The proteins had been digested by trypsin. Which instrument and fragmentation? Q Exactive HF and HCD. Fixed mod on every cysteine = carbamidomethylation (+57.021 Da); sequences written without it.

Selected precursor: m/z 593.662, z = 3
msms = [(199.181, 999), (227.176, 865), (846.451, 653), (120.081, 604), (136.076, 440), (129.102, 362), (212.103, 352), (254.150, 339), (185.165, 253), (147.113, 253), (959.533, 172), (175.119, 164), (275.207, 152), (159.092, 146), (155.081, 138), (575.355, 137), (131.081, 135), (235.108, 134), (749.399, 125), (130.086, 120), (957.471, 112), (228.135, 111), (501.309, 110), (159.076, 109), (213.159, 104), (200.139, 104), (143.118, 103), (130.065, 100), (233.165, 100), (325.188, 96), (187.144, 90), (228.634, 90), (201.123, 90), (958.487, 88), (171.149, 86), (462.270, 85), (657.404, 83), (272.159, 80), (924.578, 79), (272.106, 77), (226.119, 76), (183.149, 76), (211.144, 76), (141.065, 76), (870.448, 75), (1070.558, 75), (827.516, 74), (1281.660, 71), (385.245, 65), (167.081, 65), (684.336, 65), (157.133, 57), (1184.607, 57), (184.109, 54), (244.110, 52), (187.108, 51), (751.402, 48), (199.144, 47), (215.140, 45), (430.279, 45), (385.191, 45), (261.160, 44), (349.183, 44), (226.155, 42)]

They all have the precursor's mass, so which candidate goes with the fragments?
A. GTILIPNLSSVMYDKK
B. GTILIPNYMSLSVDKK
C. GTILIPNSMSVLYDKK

A.

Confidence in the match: 99%
Labelled peaks:
147.113 → y1
275.207 → y2
684.336 → y5
870.448 → y7
957.471 → y8
1070.558 → y9
1184.607 → y10
1281.660 → y11
159.076 → b2
272.159 → b3
385.245 → b4
129.102 → y1-H2O
130.086 → y1-NH3
187.108 → y3-NH3^2
141.065 → b2-H2O
254.150 → b3-H2O
131.081 → a2
325.188 → internal-IPN
136.076 → imm. Y